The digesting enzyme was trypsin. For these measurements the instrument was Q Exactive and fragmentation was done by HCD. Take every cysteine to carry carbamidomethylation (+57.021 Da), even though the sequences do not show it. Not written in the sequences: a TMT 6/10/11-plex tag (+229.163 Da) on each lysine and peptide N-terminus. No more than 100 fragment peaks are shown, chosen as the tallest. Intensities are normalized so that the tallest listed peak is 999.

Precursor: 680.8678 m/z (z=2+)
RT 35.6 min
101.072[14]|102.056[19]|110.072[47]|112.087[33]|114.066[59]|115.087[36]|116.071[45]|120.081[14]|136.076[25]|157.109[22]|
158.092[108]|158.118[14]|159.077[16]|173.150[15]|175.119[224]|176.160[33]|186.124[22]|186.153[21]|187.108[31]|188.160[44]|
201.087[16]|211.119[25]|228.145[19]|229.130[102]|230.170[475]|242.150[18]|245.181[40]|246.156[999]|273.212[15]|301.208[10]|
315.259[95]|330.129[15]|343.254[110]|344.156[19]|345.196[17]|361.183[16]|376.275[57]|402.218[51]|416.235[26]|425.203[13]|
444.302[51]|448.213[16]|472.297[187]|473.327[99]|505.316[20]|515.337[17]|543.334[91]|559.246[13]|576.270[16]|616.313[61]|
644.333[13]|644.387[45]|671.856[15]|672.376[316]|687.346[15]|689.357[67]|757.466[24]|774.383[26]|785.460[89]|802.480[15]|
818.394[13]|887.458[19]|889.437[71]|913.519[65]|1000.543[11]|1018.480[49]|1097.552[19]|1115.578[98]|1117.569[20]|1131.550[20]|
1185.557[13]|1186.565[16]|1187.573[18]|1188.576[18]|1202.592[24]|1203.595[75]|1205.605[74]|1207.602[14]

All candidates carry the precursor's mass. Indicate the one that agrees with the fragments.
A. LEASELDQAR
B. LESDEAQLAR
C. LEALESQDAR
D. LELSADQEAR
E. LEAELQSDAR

Choose E, LEAELQSDAR. Looking at matched b and y ions, we get 9 for A, 7 for B, 13 for C, 7 for D and 17 for E.

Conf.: 99%
Peak annotations: [(101.07, "imm(Q)"), (102.06, "imm(E)"), (112.09, "imm(R-NH3)"), (157.11, "y_1-H2O"), (158.09, "y_1-NH3"), (175.12, "y_1"), (201.09, "internal EA"), (228.15, "y_2-H2O"), (229.13, "y_2-NH3"), (230.17, "tag ion"), (242.15, "internal LQ"), (246.16, "y_2"), (315.26, "a_1"), (330.13, "internal EAE"), (343.25, "b_1"), (344.16, "y_3-NH3"), (361.18, "y_3"), (444.30, "a_2"), (448.21, "y_4"), (472.30, "b_2"), (515.34, "a_3"), (543.33, "b_3"), (559.25, "y_5-NH3"), (576.27, "y_5"), (671.86, "parent-H2O 2+"), (672.38, "b_4"), (689.36, "y_6"), (757.47, "a_5"), (785.46, "b_5"), (818.39, "y_7"), (889.44, "y_8"), (913.52, "b_6"), (1000.54, "b_7"), (1018.48, "y_9"), (1115.58, "b_8")]